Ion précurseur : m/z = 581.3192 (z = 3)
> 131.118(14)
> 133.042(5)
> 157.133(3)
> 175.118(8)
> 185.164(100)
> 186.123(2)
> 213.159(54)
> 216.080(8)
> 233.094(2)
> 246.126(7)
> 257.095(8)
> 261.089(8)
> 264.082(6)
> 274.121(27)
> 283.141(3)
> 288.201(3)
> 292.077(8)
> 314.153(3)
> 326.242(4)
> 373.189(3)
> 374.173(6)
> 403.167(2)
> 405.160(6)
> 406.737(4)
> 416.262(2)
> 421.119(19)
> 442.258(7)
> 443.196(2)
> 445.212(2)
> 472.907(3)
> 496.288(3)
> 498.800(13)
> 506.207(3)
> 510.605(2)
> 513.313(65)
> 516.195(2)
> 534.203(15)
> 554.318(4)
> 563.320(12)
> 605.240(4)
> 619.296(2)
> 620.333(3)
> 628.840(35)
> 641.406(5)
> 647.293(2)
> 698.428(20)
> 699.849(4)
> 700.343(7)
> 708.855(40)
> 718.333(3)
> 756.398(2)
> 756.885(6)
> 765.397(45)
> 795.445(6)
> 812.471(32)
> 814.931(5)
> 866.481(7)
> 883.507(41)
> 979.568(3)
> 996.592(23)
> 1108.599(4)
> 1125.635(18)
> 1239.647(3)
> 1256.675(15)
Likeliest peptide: LVLC[+57.0215]MELANGKPQIR
Conf.: high
Close rivals: n/a
Mods: carbamidomethylation on C4 | Molecular formula: C75H132N22O21S2 | Calculated mass: 1740.9379 Da | Precursor mass error: -1.2 ppm | Matched intensity: 93% | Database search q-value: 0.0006 | Protein: ADAMTS-like protein 2 (Adamtsl2, Q7TSK7) | Order not shown by the fragments: none
Peaks accounted for:
175.118 → y1
288.201 → y2
416.262 → y3
513.313 → y4
641.406 → y5
698.428 → y6
812.471 → y7
406.737 → y7^2+
883.507 → y8
442.258 → y8^2+
996.592 → y9
498.800 → y9^2+
1125.635 → y10
563.320 → y10^2+
1256.675 → y11
628.840 → y11^2+
708.855 → y12^2+
472.907 → y12^3+
765.397 → y13^2+
814.931 → y14^2+
213.159 → b2
326.242 → b3
496.288 → y4-NH3
795.445 → y7-NH3
866.481 → y8-NH3
979.568 → y9-NH3
1108.599 → y10-NH3
554.318 → y10-H2O^2+
1239.647 → y11-NH3
620.333 → y11-NH3^2+
699.849 → y12-H2O^2+
700.343 → y12-NH3^2+
756.398 → y13-H2O^2+
756.885 → y13-NH3^2+
185.164 → a2
186.123 → int. GK
233.094 → int. ME-CO
246.126 → int. LC[+57.0215]-CO
261.089 → int. ME
264.082 → int. C[+57.0215]M-CO
274.121 → int. LC[+57.0215]
292.077 → int. C[+57.0215]M
373.189 → int. VLC[+57.0215]
374.173 → int. MEL
405.160 → int. LC[+57.0215]M
421.119 → int. C[+57.0215]ME
445.212 → int. MELA
534.203 → int. LC[+57.0215]ME
133.042 → Imm-C(cam)

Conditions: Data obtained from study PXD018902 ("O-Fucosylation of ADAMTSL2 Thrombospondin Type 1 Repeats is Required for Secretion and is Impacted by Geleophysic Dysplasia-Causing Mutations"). Taxon: Mus musculus. Recorded for this sample: strain: HEK293T (expression host); material: purified recombinant ADAMTSL2-Myc-6xHis protein. The proteins were cleaved with trypsin. For these measurements the instrument was Q Exactive and fragmentation was done by HCD.